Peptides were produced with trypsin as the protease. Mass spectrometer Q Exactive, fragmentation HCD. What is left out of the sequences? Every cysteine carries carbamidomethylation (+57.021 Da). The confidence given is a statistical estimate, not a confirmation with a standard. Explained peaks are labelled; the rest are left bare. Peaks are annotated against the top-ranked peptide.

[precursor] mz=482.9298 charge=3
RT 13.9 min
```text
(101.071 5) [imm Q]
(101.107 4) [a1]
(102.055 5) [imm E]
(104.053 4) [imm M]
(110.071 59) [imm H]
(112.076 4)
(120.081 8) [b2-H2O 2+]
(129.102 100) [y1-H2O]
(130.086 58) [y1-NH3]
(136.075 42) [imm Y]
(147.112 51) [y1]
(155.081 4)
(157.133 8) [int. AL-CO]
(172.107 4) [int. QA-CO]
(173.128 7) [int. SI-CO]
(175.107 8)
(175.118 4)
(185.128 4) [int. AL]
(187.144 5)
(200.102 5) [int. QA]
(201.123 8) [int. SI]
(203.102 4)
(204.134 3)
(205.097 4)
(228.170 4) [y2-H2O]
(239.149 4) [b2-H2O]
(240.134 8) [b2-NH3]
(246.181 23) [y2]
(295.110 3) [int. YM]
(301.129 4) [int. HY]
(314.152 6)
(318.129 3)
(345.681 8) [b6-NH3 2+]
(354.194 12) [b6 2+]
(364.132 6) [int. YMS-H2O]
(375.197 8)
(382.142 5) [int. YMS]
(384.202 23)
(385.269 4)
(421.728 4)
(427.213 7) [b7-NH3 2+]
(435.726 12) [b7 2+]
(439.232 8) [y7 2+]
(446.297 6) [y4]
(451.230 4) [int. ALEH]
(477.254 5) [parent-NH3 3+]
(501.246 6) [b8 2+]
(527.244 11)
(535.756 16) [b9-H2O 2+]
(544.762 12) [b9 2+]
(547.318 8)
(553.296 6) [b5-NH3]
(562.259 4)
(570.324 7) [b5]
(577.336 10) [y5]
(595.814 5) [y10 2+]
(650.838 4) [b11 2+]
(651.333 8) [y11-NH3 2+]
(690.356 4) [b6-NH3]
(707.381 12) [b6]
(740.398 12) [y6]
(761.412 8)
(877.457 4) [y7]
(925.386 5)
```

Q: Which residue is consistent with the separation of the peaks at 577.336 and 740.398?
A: Peak-to-peak difference 163.062; matches tyrosine (Y), residue mass 163.063.

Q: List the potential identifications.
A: KQALEHYMSIVK, probability 99%

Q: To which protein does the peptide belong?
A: Pyruvate carboxyltransferase (Cthe_3157, A3DK73, Acetivibrio thermocellus), residues 166 to 177.